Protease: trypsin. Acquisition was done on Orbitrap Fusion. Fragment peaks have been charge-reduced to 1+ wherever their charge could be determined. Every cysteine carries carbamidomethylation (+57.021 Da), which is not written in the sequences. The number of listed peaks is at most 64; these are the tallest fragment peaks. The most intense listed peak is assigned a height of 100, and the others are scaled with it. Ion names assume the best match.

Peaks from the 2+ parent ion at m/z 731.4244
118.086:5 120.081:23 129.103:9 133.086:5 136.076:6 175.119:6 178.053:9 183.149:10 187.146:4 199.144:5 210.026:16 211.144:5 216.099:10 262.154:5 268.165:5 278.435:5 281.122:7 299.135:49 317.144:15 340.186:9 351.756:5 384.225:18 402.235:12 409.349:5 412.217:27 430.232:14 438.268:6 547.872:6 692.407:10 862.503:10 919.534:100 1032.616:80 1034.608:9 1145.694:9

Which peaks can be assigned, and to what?
- y1, 175.119
- y2, 262.154
- y6, 692.407
- y8, 862.503
- y9, 919.534
- y10, 1032.616
- y11, 1145.694
- b3, 216.099
- b4, 317.144
- b5, 430.232
- b4-H2O, 299.135
- b5-H2O, 412.217
- a5, 402.235
- imm. F, 120.081

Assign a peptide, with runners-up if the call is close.
SGATIIGGLLFGLSR
Certainty: very high
Alternative assignments: -

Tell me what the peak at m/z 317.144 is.
The ion b4 accounts for m/z 317.144: the first 4 residues (SGAT), charge 1+.

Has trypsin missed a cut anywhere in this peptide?
Missed sites: 0.